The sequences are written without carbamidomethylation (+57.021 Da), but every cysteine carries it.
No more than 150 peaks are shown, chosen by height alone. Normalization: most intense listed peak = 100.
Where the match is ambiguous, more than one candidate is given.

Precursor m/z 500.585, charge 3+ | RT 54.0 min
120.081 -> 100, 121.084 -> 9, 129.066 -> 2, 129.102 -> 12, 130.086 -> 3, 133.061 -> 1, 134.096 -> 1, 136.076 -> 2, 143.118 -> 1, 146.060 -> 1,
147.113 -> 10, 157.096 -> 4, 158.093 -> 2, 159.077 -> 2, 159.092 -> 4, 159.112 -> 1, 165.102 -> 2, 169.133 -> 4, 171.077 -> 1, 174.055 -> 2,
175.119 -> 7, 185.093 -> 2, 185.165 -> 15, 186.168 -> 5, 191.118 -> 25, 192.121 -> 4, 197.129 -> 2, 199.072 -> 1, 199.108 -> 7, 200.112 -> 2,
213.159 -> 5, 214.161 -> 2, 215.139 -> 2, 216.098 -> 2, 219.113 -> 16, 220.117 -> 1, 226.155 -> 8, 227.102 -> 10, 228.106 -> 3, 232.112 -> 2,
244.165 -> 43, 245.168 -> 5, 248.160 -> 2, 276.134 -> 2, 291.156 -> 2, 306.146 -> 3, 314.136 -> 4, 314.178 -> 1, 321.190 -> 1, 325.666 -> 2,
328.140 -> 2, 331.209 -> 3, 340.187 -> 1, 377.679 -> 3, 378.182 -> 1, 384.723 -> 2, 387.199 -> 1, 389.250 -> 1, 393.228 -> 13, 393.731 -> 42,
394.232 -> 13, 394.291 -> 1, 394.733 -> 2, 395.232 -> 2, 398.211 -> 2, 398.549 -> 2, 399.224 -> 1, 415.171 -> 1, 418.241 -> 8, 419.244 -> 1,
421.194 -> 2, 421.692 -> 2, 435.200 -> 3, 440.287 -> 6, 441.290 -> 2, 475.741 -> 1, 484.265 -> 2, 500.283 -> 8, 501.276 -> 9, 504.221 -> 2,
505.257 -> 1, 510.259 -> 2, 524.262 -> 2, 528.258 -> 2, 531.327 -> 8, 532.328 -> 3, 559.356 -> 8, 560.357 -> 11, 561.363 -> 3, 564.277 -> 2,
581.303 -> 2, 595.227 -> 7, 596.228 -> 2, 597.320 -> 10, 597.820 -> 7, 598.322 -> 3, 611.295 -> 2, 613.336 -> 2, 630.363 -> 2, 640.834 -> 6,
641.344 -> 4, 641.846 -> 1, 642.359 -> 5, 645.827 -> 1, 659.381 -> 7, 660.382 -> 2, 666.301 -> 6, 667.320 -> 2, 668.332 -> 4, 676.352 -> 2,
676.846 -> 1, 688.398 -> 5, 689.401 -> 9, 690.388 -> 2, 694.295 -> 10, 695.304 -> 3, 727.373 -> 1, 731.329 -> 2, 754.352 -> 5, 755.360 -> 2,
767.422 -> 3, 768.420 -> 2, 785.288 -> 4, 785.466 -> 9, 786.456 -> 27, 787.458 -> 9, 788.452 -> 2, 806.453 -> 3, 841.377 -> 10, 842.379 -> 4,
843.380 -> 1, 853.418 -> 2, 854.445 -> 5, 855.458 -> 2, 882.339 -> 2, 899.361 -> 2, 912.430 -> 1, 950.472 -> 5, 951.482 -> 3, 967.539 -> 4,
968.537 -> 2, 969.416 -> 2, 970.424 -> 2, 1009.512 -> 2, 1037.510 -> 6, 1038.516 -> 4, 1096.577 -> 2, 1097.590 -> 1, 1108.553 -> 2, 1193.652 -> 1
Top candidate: RYDCVFQLSGVR
ID confidence: almost certain
Could also be: none found
Molecular formula: C65H102N20O19S
Calculated mass: 1498.7351 Da
Intensity explained: 28%
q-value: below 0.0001
Order not shown by the fragments: R1-D3, G10-V11
Assignments: y1 (175.119), y3 (331.209), y4 (418.241), y5 (531.327), y6 (659.381), y7 (806.453), b3 (435.200), b4 (595.227), b5 (694.295), b6 (841.377), b6++ (421.194), b7 (969.416), y1-NH3 (158.093), y3-NH3 (314.178), y6-NH3 (642.359), y6-H2O++ (321.190), a5 (666.301), immonium F (120.081), immonium Y (136.076), immonium F M+1 (121.084), y4 M+1 (419.244), y5 M+1 (532.328), b4 M+1 (596.228), y6 M+1 (660.382), b5 M+1 (695.304), b6 M+1 (842.379), b6 M+2 (843.380), b7 M+1 (970.424)

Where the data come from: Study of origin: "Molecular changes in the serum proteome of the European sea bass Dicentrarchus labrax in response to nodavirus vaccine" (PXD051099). Taxon: Dicentrarchus labrax. Sample conditions: material: blood serum. Cleaved with trypsin. For these measurements the instrument was Orbitrap Exploris 480.